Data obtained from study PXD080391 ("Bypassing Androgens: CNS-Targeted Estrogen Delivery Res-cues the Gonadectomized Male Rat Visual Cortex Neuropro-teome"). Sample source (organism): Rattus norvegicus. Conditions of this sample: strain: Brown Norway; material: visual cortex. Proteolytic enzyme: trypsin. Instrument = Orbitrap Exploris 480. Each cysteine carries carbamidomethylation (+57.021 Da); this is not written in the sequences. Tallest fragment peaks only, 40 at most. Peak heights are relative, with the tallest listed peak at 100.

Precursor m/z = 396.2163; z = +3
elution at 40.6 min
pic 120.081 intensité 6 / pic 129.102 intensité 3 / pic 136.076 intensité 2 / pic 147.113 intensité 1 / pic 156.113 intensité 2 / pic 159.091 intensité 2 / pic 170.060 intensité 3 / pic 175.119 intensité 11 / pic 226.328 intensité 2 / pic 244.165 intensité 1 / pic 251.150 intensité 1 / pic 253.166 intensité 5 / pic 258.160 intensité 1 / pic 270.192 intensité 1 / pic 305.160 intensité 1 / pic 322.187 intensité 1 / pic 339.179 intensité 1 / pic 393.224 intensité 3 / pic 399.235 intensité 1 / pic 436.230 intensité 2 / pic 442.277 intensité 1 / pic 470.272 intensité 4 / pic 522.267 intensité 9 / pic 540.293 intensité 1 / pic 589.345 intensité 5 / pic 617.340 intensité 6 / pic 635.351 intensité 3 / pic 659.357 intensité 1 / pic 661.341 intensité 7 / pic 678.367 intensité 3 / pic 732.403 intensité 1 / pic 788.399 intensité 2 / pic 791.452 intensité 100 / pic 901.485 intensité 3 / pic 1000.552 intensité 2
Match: WVIEAAEGRR
Match confidence: fairly confident
Mods: none; Chemical formula: C52H83N17O15; Theoretical neutral mass: 1185.6255 Da; Precursor mass error: +1.4 ppm; Cleavages seen: 5 of 9; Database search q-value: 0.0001; Order taken from the database: A5-R9
Peaks accounted for:
pic 120.081 intensité 6 <?> / pic 129.102 intensité 3 <?> / pic 136.076 intensité 2 <?> / pic 147.113 intensité 1 <?> / pic 156.113 intensité 2 <?> / pic 159.091 intensité 2 <immonium W> / pic 170.060 intensité 3 <?> / pic 175.119 intensité 11 <y1> / pic 226.328 intensité 2 <?> / pic 244.165 intensité 1 <?> / pic 251.150 intensité 1 <?> / pic 253.166 intensité 5 <?> / pic 258.160 intensité 1 <a2> / pic 270.192 intensité 1 <?> / pic 305.160 intensité 1 <?> / pic 322.187 intensité 1 <?> / pic 339.179 intensité 1 <?> / pic 393.224 intensité 3 <?> / pic 399.235 intensité 1 <b3> / pic 436.230 intensité 2 <?> / pic 442.277 intensité 1 <?> / pic 470.272 intensité 4 <?> / pic 522.267 intensité 9 <?> / pic 540.293 intensité 1 <?> / pic 589.345 intensité 5 <?> / pic 617.340 intensité 6 <?> / pic 635.351 intensité 3 <?> / pic 659.357 intensité 1 <y6> / pic 661.341 intensité 7 <?> / pic 678.367 intensité 3 <?> / pic 732.403 intensité 1 <?> / pic 788.399 intensité 2 <y7> / pic 791.452 intensité 100 <?> / pic 901.485 intensité 3 <y8> / pic 1000.552 intensité 2 <y9>